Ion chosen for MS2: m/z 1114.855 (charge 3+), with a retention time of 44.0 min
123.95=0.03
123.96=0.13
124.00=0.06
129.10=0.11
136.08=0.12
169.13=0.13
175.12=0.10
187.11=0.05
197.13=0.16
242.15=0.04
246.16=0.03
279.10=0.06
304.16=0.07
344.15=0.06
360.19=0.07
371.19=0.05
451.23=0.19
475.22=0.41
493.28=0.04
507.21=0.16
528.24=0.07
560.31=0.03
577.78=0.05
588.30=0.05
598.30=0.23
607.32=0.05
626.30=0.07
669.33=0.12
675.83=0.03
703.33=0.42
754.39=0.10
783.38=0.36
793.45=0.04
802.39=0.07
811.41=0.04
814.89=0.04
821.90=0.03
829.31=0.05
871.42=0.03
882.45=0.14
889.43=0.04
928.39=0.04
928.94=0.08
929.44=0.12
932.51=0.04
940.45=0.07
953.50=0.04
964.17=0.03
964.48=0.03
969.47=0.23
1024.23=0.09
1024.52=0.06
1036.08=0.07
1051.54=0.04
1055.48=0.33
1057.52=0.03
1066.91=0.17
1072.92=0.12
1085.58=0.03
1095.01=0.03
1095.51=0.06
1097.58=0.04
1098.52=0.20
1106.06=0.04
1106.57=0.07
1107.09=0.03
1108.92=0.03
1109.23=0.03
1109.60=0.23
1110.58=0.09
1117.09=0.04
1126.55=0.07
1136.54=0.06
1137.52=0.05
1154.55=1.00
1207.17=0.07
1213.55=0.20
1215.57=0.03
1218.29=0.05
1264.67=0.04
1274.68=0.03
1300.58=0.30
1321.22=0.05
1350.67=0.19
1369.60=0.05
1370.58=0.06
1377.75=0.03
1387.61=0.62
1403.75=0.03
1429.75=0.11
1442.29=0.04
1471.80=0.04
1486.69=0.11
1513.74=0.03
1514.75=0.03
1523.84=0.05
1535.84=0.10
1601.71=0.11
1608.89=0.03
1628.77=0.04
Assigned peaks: y1+ 175.12 | y2+ 304.16 | y3+ 451.23 | y4+ 598.30 | y5+ 669.33 | y6+ 783.38 | y7+ 882.45 | y8+ 969.47 | y9+ 1098.52 | y10+ 1213.55 | y11+ 1300.58 | y12+ 1387.61 | y14+ 1601.71 | y19++ 1095.01 | b4+ 493.28 | b5+ 607.32 | b6+ 754.39 | b7+ 811.41 | b8+ 940.45 | b9+ 1055.48 | b9++ 528.24 | b10+ 1154.55 | b10++ 577.78 | b11++ 626.30 | b12+ 1350.67 | b12++ 675.83 | b13+ 1513.74 | b14+ 1628.77 | b14++ 814.89 | b15++ 871.42 | b16++ 928.94 | y12-H2O+ 1369.60 | y12-NH3+ 1370.58 | b10-H2O+ 1136.54 | b10-NH3+ 1137.52 | a10+ 1126.55 | int(VP-CO) 169.13 | int(VS) 187.11 | int(VP) 197.13 | int(YD) 279.10 | int(EDV) 344.15 | int(PVY) 360.19 | int(PVYD) 475.22 | int(YDLD) 507.21 | int(PVYDL) 588.30 | int(PVYDLD) 703.33 | Imm-Y 136.08 | b16++ isotope 929.44 | y19++ isotope 1095.51 | b13+ isotope 1514.75
Best hit: LIHENFGEDVPVYDLDVSSDESVNAFFER, 99%
PTMs: none | Molecular formula: C149H216N36O52 | Matched intensity: 71% | Bond coverage: 25 of 28 | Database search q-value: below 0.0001 | Protein match: Enoyl-[acyl-carrier-protein] reductase [NADH] (Amuc_1642, B2UM18) | Protein's organism: Akkermansia muciniphila | Observed mass: 3341.543 Da | Order not fixed by the main ion series: L1-E4

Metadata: The sample material stems from Akkermansia muciniphila ATCC BAA-835. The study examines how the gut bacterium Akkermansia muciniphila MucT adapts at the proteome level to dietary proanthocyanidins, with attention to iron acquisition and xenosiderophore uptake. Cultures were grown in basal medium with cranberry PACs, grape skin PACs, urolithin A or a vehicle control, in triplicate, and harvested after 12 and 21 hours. Experimental condition: strain: MucT (ATCC BAA-835); material: cells; medium: basal medium; treatment: vehicle control; time: 21 h. Protease for the digest: trypsin. Which instrument and fragmentation? Orbitrap Exploris 480 and HCD.